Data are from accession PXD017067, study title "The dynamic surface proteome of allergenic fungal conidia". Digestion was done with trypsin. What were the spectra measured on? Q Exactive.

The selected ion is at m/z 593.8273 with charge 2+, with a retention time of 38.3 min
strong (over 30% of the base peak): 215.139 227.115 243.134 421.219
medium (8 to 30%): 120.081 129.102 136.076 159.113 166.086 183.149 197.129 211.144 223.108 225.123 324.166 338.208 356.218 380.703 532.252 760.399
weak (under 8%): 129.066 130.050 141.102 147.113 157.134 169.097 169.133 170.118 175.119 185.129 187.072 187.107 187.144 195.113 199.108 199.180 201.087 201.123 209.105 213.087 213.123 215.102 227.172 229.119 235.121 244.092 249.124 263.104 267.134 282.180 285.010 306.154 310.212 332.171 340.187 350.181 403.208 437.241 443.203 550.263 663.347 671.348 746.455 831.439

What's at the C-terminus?
That is alanine (A).

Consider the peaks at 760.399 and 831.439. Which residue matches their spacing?
Spacing 71.040 -> alanine (A), residue mass 71.037.

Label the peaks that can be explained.
* 227.12 = y2 +HA
* 324.17 = y3 +P
* 421.22 = y4 +P
* 550.26 = y5 +E
* 663.35 = y6 +L
* 760.40 = y7 +P
* 380.70 = y7 2+
* 831.44 = y8 +A
* 243.13 = b2 +EI
* 356.22 = b3 +L
* 209.11 = y2-H2O
* 306.15 = y3-H2O
* 403.21 = y4-H2O
* 532.25 = y5-H2O
* 225.12 = b2-H2O
* 338.21 = b3-H2O
* 215.14 = a2
* 141.10 = int AP-CO
* 157.13 = int LA-CO
* 169.10 = int AP
* 183.15 = int PL-CO
* 185.13 = int LA
* 195.11 = int PP
* 211.14 = int PL
* 235.12 = int PH
* 282.18 = int LAP
* 332.17 = int PPH
* 340.19 = int PLE
* 437.24 = int PLEP
* 671.35 = int PLEPPH

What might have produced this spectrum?
EILAPLEPPHA
Estimated confidence: 0.99

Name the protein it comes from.
Baeyer-Villiger monooxygenase (AA0117_g863, A0A4Q4NZH5, Alternaria alternata), residues 336 to 346; the same sequence is also encoded elsewhere (other genes: 1).